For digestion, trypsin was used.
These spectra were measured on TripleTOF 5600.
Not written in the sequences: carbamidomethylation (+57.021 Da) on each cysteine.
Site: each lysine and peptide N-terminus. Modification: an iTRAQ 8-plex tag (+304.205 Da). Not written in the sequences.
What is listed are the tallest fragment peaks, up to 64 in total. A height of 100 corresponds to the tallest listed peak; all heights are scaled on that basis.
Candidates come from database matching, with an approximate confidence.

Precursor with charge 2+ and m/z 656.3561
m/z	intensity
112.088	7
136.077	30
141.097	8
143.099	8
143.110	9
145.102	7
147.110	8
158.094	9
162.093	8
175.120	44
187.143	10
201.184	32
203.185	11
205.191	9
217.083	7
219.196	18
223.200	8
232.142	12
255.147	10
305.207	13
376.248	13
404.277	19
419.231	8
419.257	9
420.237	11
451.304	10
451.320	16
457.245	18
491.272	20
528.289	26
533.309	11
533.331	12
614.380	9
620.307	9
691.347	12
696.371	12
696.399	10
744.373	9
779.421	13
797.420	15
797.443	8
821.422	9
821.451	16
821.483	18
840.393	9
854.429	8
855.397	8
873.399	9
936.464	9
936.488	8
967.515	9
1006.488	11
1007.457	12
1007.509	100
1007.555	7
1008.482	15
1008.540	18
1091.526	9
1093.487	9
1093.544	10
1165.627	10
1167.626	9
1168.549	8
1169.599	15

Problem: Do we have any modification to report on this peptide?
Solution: No modification to report.

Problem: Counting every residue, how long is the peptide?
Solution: Peptide length = 9 residues.

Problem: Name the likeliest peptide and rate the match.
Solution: ADEAYLIGR
Confidence: 90%

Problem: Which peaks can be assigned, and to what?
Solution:
y1 175.120
y2 232.142
y7 821.451
y8 936.488
b1 376.248
b2 491.272
b4 691.347
b5 854.429
b6 967.515
y1-17 158.094
Imm-R-17 112.088
Imm-Y 136.077